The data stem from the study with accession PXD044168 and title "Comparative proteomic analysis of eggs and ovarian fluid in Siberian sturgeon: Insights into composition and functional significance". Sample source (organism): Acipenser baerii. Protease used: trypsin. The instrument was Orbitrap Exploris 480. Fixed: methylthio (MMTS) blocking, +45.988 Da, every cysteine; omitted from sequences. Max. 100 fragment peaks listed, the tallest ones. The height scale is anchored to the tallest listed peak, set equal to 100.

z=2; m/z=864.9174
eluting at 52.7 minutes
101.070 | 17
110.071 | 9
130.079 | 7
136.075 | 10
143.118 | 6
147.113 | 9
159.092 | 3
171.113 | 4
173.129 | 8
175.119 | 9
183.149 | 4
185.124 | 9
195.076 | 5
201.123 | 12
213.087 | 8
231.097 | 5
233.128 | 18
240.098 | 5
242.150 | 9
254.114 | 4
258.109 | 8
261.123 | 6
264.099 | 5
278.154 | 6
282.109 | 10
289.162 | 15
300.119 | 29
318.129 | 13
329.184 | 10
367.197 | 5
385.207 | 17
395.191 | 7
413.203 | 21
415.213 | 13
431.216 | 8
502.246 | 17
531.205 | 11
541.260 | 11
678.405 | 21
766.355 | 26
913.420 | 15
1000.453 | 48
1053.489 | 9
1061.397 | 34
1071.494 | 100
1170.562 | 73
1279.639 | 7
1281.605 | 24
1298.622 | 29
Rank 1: ETSLQVASFTYSHMK
ID confidence: 99%
Modified residues: none
Precursor mass error: +0.8 ppm
Bond coverage: 12 of 14
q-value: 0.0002
Fragment ions:
y9	1071.494
y10	1170.562
y8	1000.453
y11	1298.622
b3-H2O	300.119
y6	766.355
y11-NH3	1281.605
b4-H2O	413.203
imm(Q)	101.070
y4	502.246
y7	913.420
y3	415.213
b3	318.129
internal SL	201.123
b5-H2O	541.260
internal SLQ	329.184
imm(Y)	136.075
y9-H2O	1053.489
imm(H)	110.071
internal LQ	242.150
y1	147.113
internal SL-CO	173.129
b2-H2O	213.087
b4	431.216
y2-NH3	261.123
internal VA-CO	143.118
y2	278.154
b2	231.097
internal VA	171.113